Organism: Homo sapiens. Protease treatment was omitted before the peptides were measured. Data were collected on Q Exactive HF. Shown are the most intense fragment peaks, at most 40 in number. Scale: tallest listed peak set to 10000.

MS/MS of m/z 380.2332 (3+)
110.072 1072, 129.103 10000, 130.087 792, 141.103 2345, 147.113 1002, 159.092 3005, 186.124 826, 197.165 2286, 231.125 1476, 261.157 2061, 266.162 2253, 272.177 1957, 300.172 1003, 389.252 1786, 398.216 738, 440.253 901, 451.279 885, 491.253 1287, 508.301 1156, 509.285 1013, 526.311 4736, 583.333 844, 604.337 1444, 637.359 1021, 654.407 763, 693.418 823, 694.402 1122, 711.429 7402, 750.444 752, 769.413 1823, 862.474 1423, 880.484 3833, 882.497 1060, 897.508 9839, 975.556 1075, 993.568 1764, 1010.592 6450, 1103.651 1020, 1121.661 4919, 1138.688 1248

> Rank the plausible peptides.
KLWGKHKNK (firm)

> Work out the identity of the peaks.
129.103  y(1)-H2O
897.508  y(7)
711.429  y(6)
1010.592  y(8)
526.311  y(4)
880.484  y(7)-NH3
159.092  Imm-W
266.162  KH internal
261.157  y(2)
272.177  LW-CO internal
389.252  y(3)
993.568  y(8)-NH3
1138.688  p
508.301  y(4)-H2O
694.402  y(6)-NH3
975.556  b(8)-NH3
110.072  Imm-H
509.285  y(4)-NH3
300.172  LW internal
147.113  y(1)
451.279  GKHK internal
186.124  GK internal
130.087  y(1)-NH3
654.407  y(5)
750.444  b(6)

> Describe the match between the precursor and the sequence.
The error is +0.6 ppm relative to the theoretical m/z of 380.2330.

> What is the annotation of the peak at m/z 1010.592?
m/z 1010.592 is labelled y(8), which refers to the last 8 residues (LWGKHKNK), charge 1+.

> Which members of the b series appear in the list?
b6.

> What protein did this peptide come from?
ETS-related transcription factor Elf-2 (ELF2, Q15723), residues 248 to 256.